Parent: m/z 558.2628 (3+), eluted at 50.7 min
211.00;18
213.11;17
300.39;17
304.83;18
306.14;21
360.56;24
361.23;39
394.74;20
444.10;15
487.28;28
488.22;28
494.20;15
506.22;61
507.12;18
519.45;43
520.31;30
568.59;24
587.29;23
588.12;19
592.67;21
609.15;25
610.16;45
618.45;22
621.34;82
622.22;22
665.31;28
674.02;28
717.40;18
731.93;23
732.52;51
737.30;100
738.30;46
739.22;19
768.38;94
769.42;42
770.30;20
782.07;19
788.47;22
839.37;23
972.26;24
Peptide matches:
1. DQHLDQPAFDTVMR (prob. 0.99)
Mods: none
Formula: C71H109N21O24S
Mass error: -0.6 ppm
Bond coverage: 8 of 13
Protein's organism: Arabidopsis thaliana
Neutral mass: 1671.767 Da
Specificity: one end was not made by the enzyme
Order taken from the database: D1-L4, T11-V12, M13-R14
Ions assigned:
b6	737.30
y6	768.38
y5	621.34
y4	506.22
b6 iso1	738.30
y6 iso1	769.42
b5	609.15
y7	839.37
y5 iso1	622.22
y2	306.14
y4 iso1	507.12
b4	494.20

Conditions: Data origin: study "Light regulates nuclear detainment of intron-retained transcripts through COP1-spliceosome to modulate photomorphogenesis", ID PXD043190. The sample is from Arabidopsis thaliana. Experimental condition: genotype: DCS5 overexpression (YFP tag); treatment: immunoprecipitation bait DCS5 (YFP tag). Protease used: trypsin. Spectra were acquired by HCD fragmentation; the instrument was Orbitrap Fusion. Fragment tolerance: 0.5 m/z.